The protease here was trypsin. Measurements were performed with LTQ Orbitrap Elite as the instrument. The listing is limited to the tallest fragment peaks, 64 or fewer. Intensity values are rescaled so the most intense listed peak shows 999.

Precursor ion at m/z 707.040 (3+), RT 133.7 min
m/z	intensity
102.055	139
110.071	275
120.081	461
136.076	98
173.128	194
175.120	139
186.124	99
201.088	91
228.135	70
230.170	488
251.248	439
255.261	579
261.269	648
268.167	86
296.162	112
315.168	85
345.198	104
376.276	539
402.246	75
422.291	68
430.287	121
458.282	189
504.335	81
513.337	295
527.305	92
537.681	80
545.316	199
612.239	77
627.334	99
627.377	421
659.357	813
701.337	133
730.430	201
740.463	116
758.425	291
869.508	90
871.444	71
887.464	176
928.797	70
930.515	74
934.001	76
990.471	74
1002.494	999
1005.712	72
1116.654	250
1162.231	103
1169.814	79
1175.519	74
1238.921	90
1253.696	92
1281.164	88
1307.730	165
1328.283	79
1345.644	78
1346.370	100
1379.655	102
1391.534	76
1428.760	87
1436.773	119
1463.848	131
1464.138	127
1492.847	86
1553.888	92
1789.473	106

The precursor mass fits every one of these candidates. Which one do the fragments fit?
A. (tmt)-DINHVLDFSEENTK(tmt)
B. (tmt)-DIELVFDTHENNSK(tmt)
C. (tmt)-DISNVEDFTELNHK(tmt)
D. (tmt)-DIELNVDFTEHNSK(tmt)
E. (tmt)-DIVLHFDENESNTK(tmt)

Candidate C.

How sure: 99%
Annotated peaks: 376.28 -> y1; 513.34 -> y2; 627.38 -> y3; 740.46 -> y4; 869.51 -> y5; 345.20 -> b1; 458.28 -> b2; 545.32 -> b3; 659.36 -> b4; 758.43 -> b5; 887.46 -> b6; 1002.49 -> b7; 1379.66 -> b10; 527.31 -> b3-H2O; 430.29 -> a2; 730.43 -> a5; 228.14 -> int(LN); 315.17 -> int(ISN); 102.06 -> Imm-E; 110.07 -> Imm-H; 120.08 -> Imm-F; 230.17 -> cleaved tag